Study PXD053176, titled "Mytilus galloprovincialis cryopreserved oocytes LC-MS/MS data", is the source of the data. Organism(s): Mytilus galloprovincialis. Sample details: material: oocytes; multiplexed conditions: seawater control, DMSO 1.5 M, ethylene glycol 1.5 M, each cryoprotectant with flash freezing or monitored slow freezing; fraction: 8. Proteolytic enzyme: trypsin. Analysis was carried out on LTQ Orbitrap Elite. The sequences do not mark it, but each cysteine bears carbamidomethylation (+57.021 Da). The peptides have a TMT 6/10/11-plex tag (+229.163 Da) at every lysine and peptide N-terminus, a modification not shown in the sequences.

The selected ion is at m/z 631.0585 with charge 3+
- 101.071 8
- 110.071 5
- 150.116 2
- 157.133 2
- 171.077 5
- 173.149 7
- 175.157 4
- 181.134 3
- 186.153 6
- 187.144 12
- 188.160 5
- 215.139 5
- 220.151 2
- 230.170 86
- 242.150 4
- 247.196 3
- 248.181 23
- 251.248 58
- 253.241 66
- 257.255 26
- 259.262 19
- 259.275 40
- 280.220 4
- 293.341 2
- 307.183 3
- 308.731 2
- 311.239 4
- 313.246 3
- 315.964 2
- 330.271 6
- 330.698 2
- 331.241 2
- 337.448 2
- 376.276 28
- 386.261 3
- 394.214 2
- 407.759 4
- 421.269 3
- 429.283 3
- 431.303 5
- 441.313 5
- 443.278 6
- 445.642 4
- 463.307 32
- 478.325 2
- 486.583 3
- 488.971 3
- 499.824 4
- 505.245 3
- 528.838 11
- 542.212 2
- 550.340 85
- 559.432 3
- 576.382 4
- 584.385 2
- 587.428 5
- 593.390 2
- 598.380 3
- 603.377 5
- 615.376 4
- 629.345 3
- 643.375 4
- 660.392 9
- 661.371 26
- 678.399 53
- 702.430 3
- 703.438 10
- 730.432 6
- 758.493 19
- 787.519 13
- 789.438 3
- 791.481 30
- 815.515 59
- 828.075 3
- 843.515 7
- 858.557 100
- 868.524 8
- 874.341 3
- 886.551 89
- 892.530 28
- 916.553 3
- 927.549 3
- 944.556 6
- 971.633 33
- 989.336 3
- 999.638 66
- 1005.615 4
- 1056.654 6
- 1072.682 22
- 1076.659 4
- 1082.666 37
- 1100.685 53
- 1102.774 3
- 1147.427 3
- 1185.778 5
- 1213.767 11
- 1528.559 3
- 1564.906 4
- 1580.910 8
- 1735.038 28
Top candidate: KGNGALTLQSSK - high
Modified residues: only the fixed ones; Theoretical neutral mass: 1890.1507 Da; Precursor mass error: +1.6 ppm; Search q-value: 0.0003; From protein: Profilin (MGAL_10B003541, A0A8B6DWF4); Position in protein: 109-120; Taxon: Mytilus galloprovincialis; Stretches of unproven order: G2-N3
Ions assigned: imm Q (101.07), LT-CO internal (187.14), LT internal (215.14), cleaved tag (230.17), LQ internal (242.15), y4-H2O²⁺ (330.70), y1 (376.28), y2 (463.31), y3 (550.34), a1 (559.43), b1 (587.43), b8-H2O²⁺ (598.38), y4-H2O (660.39), y4-NH3 (661.37), y4 (678.40), b3 (758.49), a4 (787.52), y5 (791.48), b4 (815.52), a5 (858.56), b5 (886.55), y6 (892.53), b6 (999.64), y7 (1005.62), a7 (1072.68), y8 (1076.66), b7-H2O (1082.67), b7 (1100.69), a8 (1185.78), b8 (1213.77)